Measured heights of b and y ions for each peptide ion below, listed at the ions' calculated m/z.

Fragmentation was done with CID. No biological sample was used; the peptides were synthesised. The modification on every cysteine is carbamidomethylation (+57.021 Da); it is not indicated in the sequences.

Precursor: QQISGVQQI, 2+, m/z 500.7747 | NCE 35
257.124 : 12 b2
260.160 : 23 y2
370.208 : 36 b3
388.219 : 77 y3
457.241 : 12 b4
487.287 : 2 y4
514.262 : 2 b5
544.309 : 7 y5
613.330 : 100 b6
631.341 : 23 y6
741.389 : 37 b7
744.425 : 2 y7
869.448 : 23 b8
872.484 : 5 y8

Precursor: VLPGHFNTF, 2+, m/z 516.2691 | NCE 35
166.086 : 7 y1
213.160 : 23 b2
252.650 : 1 b5²⁺
267.134 : 3 y2
310.213 : 1 b3
326.184 : 1 b6²⁺
333.156 : 1 y5²⁺
367.234 : 1 b4
381.177 : 1 y3
383.206 : 2 b7²⁺
410.193 : 100 y7²⁺
433.730 : 25 b8²⁺
466.735 : 5 y8²⁺
504.293 : 3 b5
528.245 : 1 y4
651.361 : 1 b6
665.304 : 1 y5
722.326 : 1 y6
765.404 : 3 b7
819.378 : 79 y7
866.452 : 7 b8

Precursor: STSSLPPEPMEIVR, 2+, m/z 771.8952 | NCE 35
274.187 : 1 y2
276.119 : 1 b3
363.151 : 1 b4
387.271 : 1 y3
437.229 : 1 y7²⁺
476.235 : 10 b5
485.755 : 1 y8²⁺
516.314 : 1 y4
534.281 : 56 y9²⁺
573.288 : 1 b6
590.823 : 2 y10²⁺
634.339 : 1 y11²⁺
647.354 : 1 y5
677.855 : 1 y12²⁺
728.379 : 1 y13²⁺
744.407 : 5 y6
799.383 : 3 b8
873.450 : 1 y7
896.436 : 1 b9
970.503 : 4 y8
1027.476 : 1 b10
1067.555 : 100 y9
1156.519 : 1 b11
1180.639 : 1 y10
1267.672 : 1 y11
1269.603 : 1 b12
1354.703 : 1 y12
1368.672 : 1 b13

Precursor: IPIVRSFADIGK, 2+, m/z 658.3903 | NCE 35
204.134 : 8 y2
211.144 : 2 b2
317.218 : 45 y3
324.228 : 1 b3
369.195 : 1 y7²⁺
407.253 : 1 b7²⁺
423.297 : 1 b4
432.245 : 6 y4
447.246 : 3 y8²⁺
496.780 : 1 y9²⁺
500.285 : 9 b9²⁺
503.282 : 3 y5
556.827 : 2 b10²⁺
579.398 : 6 b5
585.338 : 3 b11²⁺
601.848 : 76 y11²⁺
666.430 : 1 b6
737.383 : 5 y7
813.498 : 5 b7
884.535 : 9 b8
893.484 : 4 y8
992.552 : 6 y9
999.562 : 100 b9
1105.636 : 7 y10
1112.646 : 28 b10
1169.668 : 14 b11
1202.689 : 3 y11

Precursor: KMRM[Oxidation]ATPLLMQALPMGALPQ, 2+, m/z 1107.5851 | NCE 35
357.213 : 4 y3
416.244 : 1 b3
428.250 : 1 y4
485.272 : 1 y5
563.279 : 1 b4
595.316 : 1 b10²⁺
616.312 : 1 y6
634.316 : 1 b5
659.346 : 1 b11²⁺
694.864 : 1 b12²⁺
713.365 : 21 y7
735.364 : 2 b6
751.406 : 2 b13²⁺
799.933 : 2 b14²⁺
826.449 : 5 y8
832.417 : 1 b7
865.453 : 3 b15²⁺
893.964 : 2 b16²⁺
897.486 : 10 y9
929.482 : 20 b17²⁺
945.501 : 8 b8
978.017 : 4 y18²⁺
986.024 : 100 b18²⁺
1025.545 : 6 y10
1034.551 : 18 b19²⁺
1043.538 : 4 y19²⁺
1058.585 : 8 b9
1156.585 : 2 y11
1189.625 : 6 b10
1269.669 : 1 y12
1317.684 : 5 b11
1382.753 : 1 y13
1388.721 : 7 b12
1479.806 : 6 y14
1501.805 : 39 b13
1580.854 : 1 y15
1598.858 : 1 b14
1651.891 : 1 y16
1729.898 : 2 b15
1786.920 : 1 b16
1798.926 : 1 y17
1857.957 : 3 b17
1955.027 : 1 y18
1971.041 : 10 b18

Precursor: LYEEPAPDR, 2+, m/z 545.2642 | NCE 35
175.119 : 2 y1
277.155 : 26 b2
278.148 : 6 y5²⁺
290.146 : 1 y2
342.669 : 1 y6²⁺
387.199 : 13 y3
406.197 : 13 b3
407.190 : 6 y7²⁺
458.236 : 4 y4
488.722 : 6 y8²⁺
535.240 : 65 b4
555.289 : 100 y5
632.293 : 2 b5
684.331 : 23 y6
703.330 : 8 b6
800.383 : 1 b7
813.374 : 58 y7
915.409 : 3 b8
976.437 : 2 y8

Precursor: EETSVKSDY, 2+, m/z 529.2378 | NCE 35
182.081 : 15 y1
259.092 : 4 b2
297.108 : 6 y2
306.155 : 1 y5²⁺
349.671 : 1 y6²⁺
360.140 : 1 b3
381.187 : 1 b7²⁺
384.140 : 5 y3
400.195 : 10 y7²⁺
438.701 : 3 b8²⁺
447.172 : 8 b4
512.235 : 100 y4
546.241 : 1 b5
611.304 : 16 y5
674.336 : 1 b6
698.336 : 12 y6
761.368 : 1 b7
799.383 : 14 y7
876.395 : 3 b8
928.426 : 1 y8

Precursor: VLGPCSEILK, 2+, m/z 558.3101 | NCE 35
213.160 : 14 b2
260.197 : 2 y2
270.181 : 4 b3
295.181 : 1 y5²⁺
367.234 : 1 b4
373.281 : 1 y3
375.197 : 1 y6²⁺
423.723 : 15 y7²⁺
452.234 : 100 y8²⁺
502.324 : 1 y4
508.776 : 21 y9²⁺
527.265 : 1 b5
589.356 : 4 y5
614.297 : 1 b6
743.339 : 1 b7
749.386 : 3 y6
846.439 : 12 y7
856.423 : 2 b8
903.460 : 90 y8
969.507 : 4 b9
1016.544 : 1 y9

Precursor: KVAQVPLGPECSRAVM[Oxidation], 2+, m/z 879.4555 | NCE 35
265.122 : 1 y2
299.208 : 5 b3
336.159 : 1 y3
397.250 : 2 b8²⁺
427.266 : 1 b4
445.777 : 1 b9²⁺
483.213 : 1 y8²⁺
492.260 : 1 y4
510.298 : 2 b10²⁺
526.335 : 22 b5
568.265 : 1 y10²⁺
579.292 : 3 y5
616.792 : 6 y11²⁺
623.388 : 1 b6
666.326 : 5 y12²⁺
730.355 : 12 y13²⁺
736.472 : 9 b7
739.323 : 8 y6
747.398 : 5 b14²⁺
765.874 : 5 y14²⁺
793.493 : 8 b8
796.932 : 28 b15²⁺
815.408 : 74 y15²⁺
890.546 : 1 b9
965.418 : 11 y8
1019.588 : 4 b10
1022.439 : 17 y9
1135.523 : 2 y10
1179.619 : 2 b11
1232.576 : 100 y11
1266.651 : 1 b12
1331.645 : 8 y12
1422.752 : 1 b13
1459.703 : 2 y13
1493.789 : 1 b14
1530.740 : 2 y14
1592.858 : 1 b15
1629.809 : 1 y15

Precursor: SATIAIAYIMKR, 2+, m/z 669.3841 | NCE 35
260.124 : 11 b3
303.214 : 5 y2
373.208 : 4 b4
391.223 : 3 y6²⁺
434.254 : 14 y3
444.245 : 15 b5
447.765 : 4 y7²⁺
483.284 : 13 y8²⁺
539.826 : 35 y9²⁺
547.338 : 22 y4
557.329 : 7 b6
582.328 : 8 b11²⁺
590.350 : 48 y10²⁺
628.366 : 6 b7
710.402 : 57 y5
781.439 : 100 y6
791.430 : 7 b8
894.523 : 75 y7
904.514 : 7 b9
965.560 : 72 y8
1035.554 : 1 b10
1078.644 : 10 y9
1163.649 : 3 b11
1179.692 : 3 y10

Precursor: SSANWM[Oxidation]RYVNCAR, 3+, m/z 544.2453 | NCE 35
175.071 : 11 b2
175.119 : 11 y1
246.108 : 4 b3
246.156 : 4 y2
260.618 : 11 y4²⁺
310.153 : 3 y5²⁺
360.151 : 6 b4
406.187 : 9 y3
425.187 : 4 b7²⁺
469.735 : 16 y7²⁺
506.719 : 21 b8²⁺
520.230 : 65 y4
543.253 : 1 y8²⁺
546.231 : 1 b5
613.275 : 6 b10²⁺
619.298 : 17 y5
636.292 : 43 y9²⁺
693.266 : 68 b6
693.290 : 68 b11²⁺
693.314 : 68 y10²⁺
728.808 : 100 b12²⁺
728.832 : 100 y11²⁺
772.348 : 9 y12²⁺
782.361 : 5 y6
849.367 : 2 b7
938.463 : 1 y7
1012.431 : 2 b8
1111.499 : 1 b9

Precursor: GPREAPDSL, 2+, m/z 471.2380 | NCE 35
132.102 : 1 y1
155.081 : 1 b2
219.134 : 19 y2
256.135 : 1 b5²⁺
304.661 : 3 b6²⁺
311.183 : 4 b3
334.161 : 2 y3
362.175 : 8 b7²⁺
394.201 : 1 y7²⁺
405.691 : 100 b8²⁺
431.214 : 41 y4
440.225 : 4 b4
442.727 : 1 y8²⁺
502.251 : 3 y5
511.262 : 69 b5
608.315 : 4 b6
631.293 : 1 y6
723.342 : 37 b7
787.394 : 1 y7
810.374 : 22 b8